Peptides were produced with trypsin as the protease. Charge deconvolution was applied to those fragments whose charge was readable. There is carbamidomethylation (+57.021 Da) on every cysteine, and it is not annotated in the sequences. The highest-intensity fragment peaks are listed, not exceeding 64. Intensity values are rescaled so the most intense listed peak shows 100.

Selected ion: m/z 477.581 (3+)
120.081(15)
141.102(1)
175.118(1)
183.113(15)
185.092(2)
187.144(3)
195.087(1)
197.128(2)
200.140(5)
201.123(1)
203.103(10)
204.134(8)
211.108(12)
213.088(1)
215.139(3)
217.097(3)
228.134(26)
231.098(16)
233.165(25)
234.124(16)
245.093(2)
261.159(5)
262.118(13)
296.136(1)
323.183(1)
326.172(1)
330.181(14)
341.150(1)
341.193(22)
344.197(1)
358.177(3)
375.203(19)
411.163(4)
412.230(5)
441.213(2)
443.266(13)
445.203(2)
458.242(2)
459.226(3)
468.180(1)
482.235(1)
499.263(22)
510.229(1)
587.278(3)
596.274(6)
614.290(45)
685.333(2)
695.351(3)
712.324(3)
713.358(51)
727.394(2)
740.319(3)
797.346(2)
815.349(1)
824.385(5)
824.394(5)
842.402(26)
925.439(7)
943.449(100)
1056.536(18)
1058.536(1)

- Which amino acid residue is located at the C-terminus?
  K (lysine).

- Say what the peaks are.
  * 120.08 = F immonium
* 187.14 = internal-IT-CO
* 195.09 = internal-HG
* 197.13 = internal-IT-H2O
* 200.14 = a2
* 203.10 = internal-TE-CO
* 204.13 = y2
* 211.11 = b2-NH3
* 213.09 = internal-TE-H2O
* 215.14 = internal-IT
* 228.13 = b2
* 231.10 = internal-TE
* 233.17 = internal-FI-CO
* 234.12 = internal-NF-CO
* 261.16 = internal-FI
* 262.12 = internal-NF
* 296.14 = internal-SAH
* 323.18 = y3-H2O
* 341.19 = y3
* 358.18 = b3-NH3
* 375.20 = b3
* 411.16 = internal-DSAH
* 412.23 = y4
* 482.24 = y5-NH3
* 499.26 = y5
* 596.27 = y6-H2O
* 614.29 = y6
* 695.35 = y7-H2O
* 713.36 = y7
* 824.39 = y8-H2O
* 842.40 = y8
* 925.44 = y9-H2O
* 943.45 = y9
* 1056.54 = y10

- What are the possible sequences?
  LNFITEVDSAHGK (near certain, 99%)